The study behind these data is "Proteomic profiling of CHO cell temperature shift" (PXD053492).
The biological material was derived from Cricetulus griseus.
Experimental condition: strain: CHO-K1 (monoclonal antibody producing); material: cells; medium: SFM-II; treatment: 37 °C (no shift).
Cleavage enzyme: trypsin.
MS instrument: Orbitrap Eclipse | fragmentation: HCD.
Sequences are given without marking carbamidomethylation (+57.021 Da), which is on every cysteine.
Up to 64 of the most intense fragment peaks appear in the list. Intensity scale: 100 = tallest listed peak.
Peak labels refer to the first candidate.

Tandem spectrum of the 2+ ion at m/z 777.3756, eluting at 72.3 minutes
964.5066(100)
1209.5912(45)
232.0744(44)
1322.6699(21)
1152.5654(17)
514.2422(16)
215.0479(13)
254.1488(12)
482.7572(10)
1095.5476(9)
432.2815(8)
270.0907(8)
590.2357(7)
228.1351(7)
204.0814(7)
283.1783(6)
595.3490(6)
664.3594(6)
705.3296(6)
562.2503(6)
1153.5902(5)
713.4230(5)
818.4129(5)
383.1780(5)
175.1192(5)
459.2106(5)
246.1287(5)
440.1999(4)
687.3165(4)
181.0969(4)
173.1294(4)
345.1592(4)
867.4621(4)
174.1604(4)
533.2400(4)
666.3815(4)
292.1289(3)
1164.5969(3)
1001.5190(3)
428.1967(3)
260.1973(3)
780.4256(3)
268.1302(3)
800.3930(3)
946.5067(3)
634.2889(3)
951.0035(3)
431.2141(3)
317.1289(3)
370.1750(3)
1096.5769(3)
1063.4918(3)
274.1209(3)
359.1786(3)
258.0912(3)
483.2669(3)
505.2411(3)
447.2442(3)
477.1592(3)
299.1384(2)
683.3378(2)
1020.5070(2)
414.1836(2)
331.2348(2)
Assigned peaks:
ion	m/z
y2 +IK	260.20
y3 +A	331.23
y4 +T	432.28
y5 +Y	595.35
y6 +A	666.38
y7 +N	780.43
y8 +S	867.46
y9 +P	964.51
y9++	482.76
y10 +M	1095.55
y11 +G	1152.57
y12 +G	1209.59
y13 +L	1322.67
b2 +AC	232.07
b3 +L	345.16
b6 +GGM	590.24
y9-H2O	946.51
a2	204.08
a6	562.25
int(LGG)	228.14
int(CL-CO)	246.13
int(CL)	274.12
Likeliest peptide: ACLGGMPSNAYTAIK (firm, 99%)
Calculated mass: 1552.7378 Da | Error: -0.7 ppm | Backbone bonds with an ion: 12 of 14 | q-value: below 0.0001